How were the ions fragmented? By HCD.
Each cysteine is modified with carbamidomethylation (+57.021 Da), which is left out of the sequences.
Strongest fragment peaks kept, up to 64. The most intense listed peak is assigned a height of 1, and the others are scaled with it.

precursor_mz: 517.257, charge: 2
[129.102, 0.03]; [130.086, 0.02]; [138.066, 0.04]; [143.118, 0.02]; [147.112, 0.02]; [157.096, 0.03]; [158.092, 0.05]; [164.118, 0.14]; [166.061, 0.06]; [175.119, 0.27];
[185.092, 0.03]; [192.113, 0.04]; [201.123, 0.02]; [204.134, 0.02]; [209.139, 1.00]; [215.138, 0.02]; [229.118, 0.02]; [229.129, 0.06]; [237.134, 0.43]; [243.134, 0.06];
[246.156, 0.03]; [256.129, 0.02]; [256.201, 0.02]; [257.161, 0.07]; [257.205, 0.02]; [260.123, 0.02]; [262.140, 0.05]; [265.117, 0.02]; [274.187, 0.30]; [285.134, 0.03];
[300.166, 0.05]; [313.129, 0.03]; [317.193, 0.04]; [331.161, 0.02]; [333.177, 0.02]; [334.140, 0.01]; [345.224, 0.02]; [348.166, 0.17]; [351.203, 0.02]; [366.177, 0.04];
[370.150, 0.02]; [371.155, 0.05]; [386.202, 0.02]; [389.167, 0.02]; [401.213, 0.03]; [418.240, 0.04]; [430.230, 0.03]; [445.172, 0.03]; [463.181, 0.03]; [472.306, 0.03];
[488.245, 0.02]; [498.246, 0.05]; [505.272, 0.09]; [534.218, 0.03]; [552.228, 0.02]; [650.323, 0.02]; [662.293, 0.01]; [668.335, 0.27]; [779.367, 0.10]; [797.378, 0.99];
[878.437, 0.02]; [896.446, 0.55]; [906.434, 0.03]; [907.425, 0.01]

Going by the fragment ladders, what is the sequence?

The 2+ precursor at m/z 517.257 corresponds to a neutral mass of 1032.499 Da.

From a start of water plus a proton (19.018), the y ions read from the C-terminal end:
y1 175.119: +156.101 = R
y2 246.156: +71.037 = A
y3 317.193: +71.037 = A
y4 418.240: +101.047 = T
y5 505.272: +87.032 = S
y6 668.335: +163.063 = Y
y7 797.378: +129.043 = E
y8 896.446: +99.068 = V
Step from the last y ion to MH+: 137.06 = H

b ions, from the N-terminus, starting at a proton (1.007):
b2 237.134: +236.127 = a gap, perhaps H + V
b3 366.177: +129.043 = E

Result: HVEYSTAAR, 1032.499 Da (calculated).

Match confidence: very high
Annotation:
* 175.12 = y1
* 246.16 = y2
* 317.19 = y3
* 418.24 = y4
* 505.27 = y5
* 668.34 = y6
* 797.38 = y7
* 896.45 = y8
* 237.13 = b2
* 366.18 = b3
* 158.09 = y1-NH3
* 229.13 = y2-NH3
* 300.17 = y3-NH3
* 401.21 = y4-NH3
* 488.25 = y5-NH3
* 650.32 = y6-H2O
* 779.37 = y7-H2O
* 878.44 = y8-H2O
* 348.17 = b3-H2O
* 209.14 = a2
* 201.12 = VE-CO internal
* 229.12 = VE internal
* 260.12 = STA internal
* 331.16 = STAA internal